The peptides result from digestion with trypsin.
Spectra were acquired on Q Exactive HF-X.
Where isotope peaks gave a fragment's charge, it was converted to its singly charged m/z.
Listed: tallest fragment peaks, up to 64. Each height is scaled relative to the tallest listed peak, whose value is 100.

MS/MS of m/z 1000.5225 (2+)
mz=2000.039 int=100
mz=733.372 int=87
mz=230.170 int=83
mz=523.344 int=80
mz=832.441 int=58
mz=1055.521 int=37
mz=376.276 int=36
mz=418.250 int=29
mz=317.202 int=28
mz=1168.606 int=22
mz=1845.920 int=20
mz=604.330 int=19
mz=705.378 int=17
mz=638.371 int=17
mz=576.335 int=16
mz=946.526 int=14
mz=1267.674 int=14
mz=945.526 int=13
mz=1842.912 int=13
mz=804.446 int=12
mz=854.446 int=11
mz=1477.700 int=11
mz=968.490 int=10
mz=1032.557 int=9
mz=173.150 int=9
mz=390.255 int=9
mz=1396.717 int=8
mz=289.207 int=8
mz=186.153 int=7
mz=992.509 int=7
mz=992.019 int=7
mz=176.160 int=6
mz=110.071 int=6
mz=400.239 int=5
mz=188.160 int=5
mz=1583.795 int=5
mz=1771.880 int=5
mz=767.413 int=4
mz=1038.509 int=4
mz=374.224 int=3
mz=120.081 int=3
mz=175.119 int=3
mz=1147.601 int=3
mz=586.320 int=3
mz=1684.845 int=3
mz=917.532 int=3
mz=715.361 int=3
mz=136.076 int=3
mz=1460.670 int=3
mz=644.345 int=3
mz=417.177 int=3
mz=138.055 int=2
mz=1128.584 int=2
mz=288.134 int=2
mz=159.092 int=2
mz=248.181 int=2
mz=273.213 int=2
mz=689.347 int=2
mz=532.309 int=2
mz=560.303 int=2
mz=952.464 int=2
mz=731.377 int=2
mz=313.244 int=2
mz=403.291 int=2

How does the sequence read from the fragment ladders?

Converting the precursor at m/z 1000.5225 (2+) to neutral mass gives 1999.030 Da.

y series, C-terminal end first, starting from the mass of water plus a proton (19.018):
y1 376.276: +357.258 = K(+229.16)
y2 523.344: +147.068 = F
y3 638.371: +115.027 = D
y4 767.413: +129.042 = E
y5 854.446: +87.033 = S
y6 968.490: +114.044 = N
y7 1055.521: +87.031 = S
y8 1168.606: +113.085 = L/I
y9 1267.674: +99.068 = V
y10 1396.717: +129.043 = E
Gap between the last y ion and the whole peptide (MH+): 603.32 = residues left unassigned

Series: b; read from: N-terminus; start: a proton (1.007):
b1 317.202: +316.195 = S with the terminal +229.16
b2 418.250: +101.048 = T
b3 604.330: +186.080 = W
b4 733.372: +129.042 = E
b5 832.441: +99.069 = V
b6 945.526: +113.085 = L/I
b7 1032.557: +87.031 = S
b? 1477.700: +445.143 = residues left unassigned
Mass difference, last b ion to MH+ minus H2O: 504.33 = possibly F + K(+229.16) (order not shown)

Result: (tmt)-STWEVISNSEDFK(tmt), 1999.030 Da (calculated). Telling L from I takes more than these masses.

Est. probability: 0.99
Assignments: 120.081 -> imm F, 159.092 -> imm W, 230.170 -> cleaved tag, 288.134 -> internal TW, 289.207 -> a1, 317.202 -> b1, 376.276 -> y1, 390.255 -> a2, 400.239 -> b2-H2O, 417.177 -> internal TWE, 418.250 -> b2, 523.344 -> y2, 576.335 -> a3, 586.320 -> b3-H2O, 604.330 -> b3, 638.371 -> y3, 705.378 -> a4, 715.361 -> b4-H2O, 733.372 -> b4, 767.413 -> y4, 804.446 -> a5, 832.441 -> b5, 854.446 -> y5, 917.532 -> a6, 945.526 -> b6, 946.526 -> b6 isotope, 968.490 -> y6, 992.019 -> p-NH3++, 1032.557 -> b7, 1055.521 -> y7, 1128.584 -> b8-H2O, 1168.606 -> y8, 1267.674 -> y9, 1396.717 -> y10, 1460.670 -> b11-NH3, 1477.700 -> b11, 2000.039 -> p